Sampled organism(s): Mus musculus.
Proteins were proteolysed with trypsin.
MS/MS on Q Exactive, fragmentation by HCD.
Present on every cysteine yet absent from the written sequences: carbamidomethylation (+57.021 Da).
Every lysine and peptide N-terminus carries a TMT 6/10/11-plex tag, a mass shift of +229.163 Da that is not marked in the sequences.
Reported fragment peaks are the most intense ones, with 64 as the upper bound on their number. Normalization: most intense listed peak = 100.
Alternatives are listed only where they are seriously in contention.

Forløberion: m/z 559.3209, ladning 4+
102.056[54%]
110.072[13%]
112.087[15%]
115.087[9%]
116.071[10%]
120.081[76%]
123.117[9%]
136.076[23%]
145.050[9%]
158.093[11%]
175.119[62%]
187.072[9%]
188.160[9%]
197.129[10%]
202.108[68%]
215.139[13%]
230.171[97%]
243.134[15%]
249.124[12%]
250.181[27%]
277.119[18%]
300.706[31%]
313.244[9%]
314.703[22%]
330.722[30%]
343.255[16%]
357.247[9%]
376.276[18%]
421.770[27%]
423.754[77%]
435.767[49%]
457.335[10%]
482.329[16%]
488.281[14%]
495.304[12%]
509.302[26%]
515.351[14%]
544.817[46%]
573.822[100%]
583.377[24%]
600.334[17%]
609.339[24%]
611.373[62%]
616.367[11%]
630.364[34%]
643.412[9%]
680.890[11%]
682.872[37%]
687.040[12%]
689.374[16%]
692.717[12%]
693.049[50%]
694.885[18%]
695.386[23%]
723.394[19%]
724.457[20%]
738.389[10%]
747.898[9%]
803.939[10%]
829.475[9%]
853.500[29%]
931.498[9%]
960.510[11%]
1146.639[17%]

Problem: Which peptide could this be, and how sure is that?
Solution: IRELEFELEGEQKR - 99%

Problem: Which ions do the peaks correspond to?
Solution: immonium E = 102.056; immonium R-NH3 = 112.087; immonium F = 120.081; y1-NH3+ = 158.093; y1+ = 175.119; int EG = 187.072; int EL-CO = 215.139; intact tag = 230.171; int EL = 243.134; int EF-CO = 249.124; b2++ = 250.181; int EF = 277.119; b3++ = 314.703; y3++ = 330.722; b1+ = 343.255; y5++ = 423.754; b5++ = 435.767; b2-NH3+ = 482.329; b6++ = 509.302; y2-NH3+ = 515.351; y7++ = 544.817; b7++ = 573.822; y8-H2O++ = 600.334; y8++ = 609.339; b3-NH3+ = 611.373; b8++ = 630.364; y3-NH3+ = 643.412; y9++ = 682.872; b9++ = 694.885; b9++ M+1 = 695.386; b10++ = 723.394; b4-NH3+ = 724.457; y10-H2O++ = 738.389; y11++ = 803.939; y5-NH3+ = 829.475; b5-NH3+ = 853.500; b7+ = 1146.639

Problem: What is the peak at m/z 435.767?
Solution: m/z 435.767, ion b5++, the first 5 residues (IRELE), charge 2+.

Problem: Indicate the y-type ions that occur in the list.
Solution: y1, y3, y5, y7, y8, y9 and y11.